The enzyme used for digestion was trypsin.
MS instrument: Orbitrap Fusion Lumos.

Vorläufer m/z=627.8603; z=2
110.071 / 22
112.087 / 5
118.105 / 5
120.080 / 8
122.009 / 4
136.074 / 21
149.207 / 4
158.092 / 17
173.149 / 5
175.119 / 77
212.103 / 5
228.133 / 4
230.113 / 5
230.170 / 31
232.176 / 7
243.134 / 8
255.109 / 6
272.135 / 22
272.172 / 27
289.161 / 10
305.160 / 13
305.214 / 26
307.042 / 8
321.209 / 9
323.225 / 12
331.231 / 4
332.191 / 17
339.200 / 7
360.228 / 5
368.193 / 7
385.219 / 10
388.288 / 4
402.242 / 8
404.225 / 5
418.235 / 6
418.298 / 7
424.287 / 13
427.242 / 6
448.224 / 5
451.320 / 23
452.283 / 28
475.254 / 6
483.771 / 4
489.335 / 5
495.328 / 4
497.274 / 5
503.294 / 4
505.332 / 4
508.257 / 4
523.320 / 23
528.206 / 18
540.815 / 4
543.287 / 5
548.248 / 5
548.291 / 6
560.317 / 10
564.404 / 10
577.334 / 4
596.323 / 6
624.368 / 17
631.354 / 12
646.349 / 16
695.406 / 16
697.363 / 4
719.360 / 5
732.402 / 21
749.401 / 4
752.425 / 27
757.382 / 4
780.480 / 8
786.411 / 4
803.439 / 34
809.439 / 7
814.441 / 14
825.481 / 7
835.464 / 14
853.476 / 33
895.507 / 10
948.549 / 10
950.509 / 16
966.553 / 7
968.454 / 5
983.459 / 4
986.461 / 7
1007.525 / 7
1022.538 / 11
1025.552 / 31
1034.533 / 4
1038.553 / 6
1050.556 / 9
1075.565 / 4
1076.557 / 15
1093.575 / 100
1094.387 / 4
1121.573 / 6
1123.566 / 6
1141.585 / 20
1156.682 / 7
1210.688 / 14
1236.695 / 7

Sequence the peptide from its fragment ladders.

In neutral form, the 2+ precursor at m/z 627.8603 has a mass of 1253.706 Da.

Start at 19.018 (water plus a proton) and follow the y series from the C-terminus:
y1 175.119: +156.101 = R
y2 289.161: +114.042 = N
y3 402.242: +113.081 = L/I
y4 503.294: +101.052 = T
y5 560.317: +57.023 = G
y6 631.354: +71.037 = A
y7 732.402: +101.048 = T
y8 803.439: +71.037 = A
The gap from the last y ion to the whole peptide (MH+) is 451.27, which corresponds to F with the terminal +304.21

b series, N-terminal end first, starting from the mass of a proton (1.007):
b1 452.283: +451.276 = F with the terminal +304.21
b2 523.320: +71.037 = A
b3 624.368: +101.048 = T
b4 695.406: +71.038 = A
b5 752.425: +57.019 = G
b6 853.476: +101.051 = T
b7 966.553: +113.077 = L/I
End of the b ladder to MH+ - H2O: 270.15 = a gap that fits N + R (order open)

The peptide in the match is [TMTpro]-FATAGTLNR, at 1253.705 Da by calculation. Telling L from I takes more than these masses.

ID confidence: firm
Fragment assignments:
* 112.087 = immonium R-NH3
* 120.080 = immonium F
* 158.092 = y1-NH3
* 175.119 = y1
* 212.103 = int(TAG-H2O)
* 230.113 = int(TAG)
* 272.135 = y2-NH3
* 289.161 = y2
* 305.214 = cleaved tag
* 385.219 = y3-NH3
* 402.242 = y3
* 424.287 = a1
* 452.283 = b1
* 495.328 = a2
* 503.294 = y4
* 523.320 = b2
* 543.287 = y5-NH3
* 560.317 = y5
* 624.368 = b3
* 631.354 = y6
* 695.406 = b4
* 732.402 = y7
* 752.425 = b5
* 786.411 = y8-NH3
* 803.439 = y8
* 825.481 = a6
* 835.464 = b6-H2O
* 853.476 = b6
* 948.549 = b7-H2O
* 966.553 = b7